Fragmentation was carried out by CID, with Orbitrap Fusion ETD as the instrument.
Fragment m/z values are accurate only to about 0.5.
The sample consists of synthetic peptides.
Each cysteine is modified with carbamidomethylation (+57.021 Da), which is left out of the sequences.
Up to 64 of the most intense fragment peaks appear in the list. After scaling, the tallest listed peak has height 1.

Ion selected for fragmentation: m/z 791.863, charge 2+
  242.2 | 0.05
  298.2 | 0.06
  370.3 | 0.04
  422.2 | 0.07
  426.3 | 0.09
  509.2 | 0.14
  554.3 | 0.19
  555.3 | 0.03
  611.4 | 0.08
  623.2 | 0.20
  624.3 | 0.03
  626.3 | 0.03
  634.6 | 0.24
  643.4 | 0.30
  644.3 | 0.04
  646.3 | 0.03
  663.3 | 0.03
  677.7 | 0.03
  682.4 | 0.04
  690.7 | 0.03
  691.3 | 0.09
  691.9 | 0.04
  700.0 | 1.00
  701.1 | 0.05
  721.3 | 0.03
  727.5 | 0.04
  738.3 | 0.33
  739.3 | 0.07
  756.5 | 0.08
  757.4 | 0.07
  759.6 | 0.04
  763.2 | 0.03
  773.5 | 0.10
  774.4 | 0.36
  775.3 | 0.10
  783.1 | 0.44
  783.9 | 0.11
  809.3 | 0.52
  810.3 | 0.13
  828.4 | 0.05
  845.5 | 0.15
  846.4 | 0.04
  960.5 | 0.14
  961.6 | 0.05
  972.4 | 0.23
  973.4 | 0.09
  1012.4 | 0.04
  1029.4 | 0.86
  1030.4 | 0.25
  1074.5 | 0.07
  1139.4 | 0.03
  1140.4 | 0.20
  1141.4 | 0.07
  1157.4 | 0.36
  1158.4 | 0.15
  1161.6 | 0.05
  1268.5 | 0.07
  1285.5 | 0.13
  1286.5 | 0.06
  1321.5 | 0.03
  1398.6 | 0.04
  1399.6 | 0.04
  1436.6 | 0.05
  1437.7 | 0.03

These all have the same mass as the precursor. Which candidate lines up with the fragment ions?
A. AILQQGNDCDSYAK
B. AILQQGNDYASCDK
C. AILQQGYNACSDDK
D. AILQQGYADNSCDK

AILQQGYADNSCDK (D).

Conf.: firm, 99%
Peaks accounted for: {"b3": 298.2, "y3": 422.2, "b4": 426.3, "y4": 509.2, "b5": 554.3, "b5 isotope": 555.3, "b6": 611.4, "y5": 623.2, "y5 isotope": 624.3, "y11^2+": 643.4, "y12^2+": 700.0, "y6-NH3": 721.3, "y6": 738.3, "y6 isotope": 739.3, "b7": 774.4, "b7 isotope": 775.3, "prec-H2O^2+": 783.1, "y7": 809.3, "y7 isotope": 810.3, "b8-NH3": 828.4, "b8": 845.5, "b8 isotope": 846.4, "b9": 960.5, "b9 isotope": 961.6, "y8": 972.4, "y8 isotope": 973.4, "y9-NH3": 1012.4, "y9": 1029.4, "y9 isotope": 1030.4, "b10": 1074.5, "y10-H2O": 1139.4, "y10-NH3": 1140.4, "y10-NH3 isotope": 1141.4, "y10": 1157.4, "y10 isotope": 1158.4, "b11": 1161.6, "y11-NH3": 1268.5, "y11": 1285.5, "y11 isotope": 1286.5, "b12": 1321.5, "y12": 1398.6, "y12 isotope": 1399.6, "b13": 1436.6, "b13 isotope": 1437.7}